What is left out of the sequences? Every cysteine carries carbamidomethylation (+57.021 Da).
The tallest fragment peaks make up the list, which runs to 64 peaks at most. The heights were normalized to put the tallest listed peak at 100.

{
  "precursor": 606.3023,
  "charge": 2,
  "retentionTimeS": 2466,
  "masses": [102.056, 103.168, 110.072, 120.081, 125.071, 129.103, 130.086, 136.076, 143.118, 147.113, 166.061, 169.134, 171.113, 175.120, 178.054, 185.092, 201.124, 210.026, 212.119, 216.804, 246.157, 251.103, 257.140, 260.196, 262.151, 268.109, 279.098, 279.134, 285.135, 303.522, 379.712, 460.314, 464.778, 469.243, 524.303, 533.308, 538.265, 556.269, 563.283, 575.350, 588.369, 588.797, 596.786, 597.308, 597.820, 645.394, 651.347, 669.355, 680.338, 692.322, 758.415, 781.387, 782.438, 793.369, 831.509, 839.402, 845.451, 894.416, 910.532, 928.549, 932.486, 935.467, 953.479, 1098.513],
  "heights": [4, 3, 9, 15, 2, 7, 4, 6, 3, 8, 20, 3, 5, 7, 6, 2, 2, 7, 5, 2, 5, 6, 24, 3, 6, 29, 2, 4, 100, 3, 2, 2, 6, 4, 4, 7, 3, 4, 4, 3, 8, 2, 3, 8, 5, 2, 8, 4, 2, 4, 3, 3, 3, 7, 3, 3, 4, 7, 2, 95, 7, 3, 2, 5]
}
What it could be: not identified
Precursor neutral mass: 1210.590 Da

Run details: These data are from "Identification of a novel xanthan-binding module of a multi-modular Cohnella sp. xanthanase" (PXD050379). The sample derives from Cohnella sp. The sample: strain: 56 VKM B-36720; genome: JAZDQE000000000; material: culture supernatant (secretome); extract: in-gel tryptic digest. Proteolytic enzyme: trypsin. How were the spectra acquired? On Q Exactive HF, using HCD.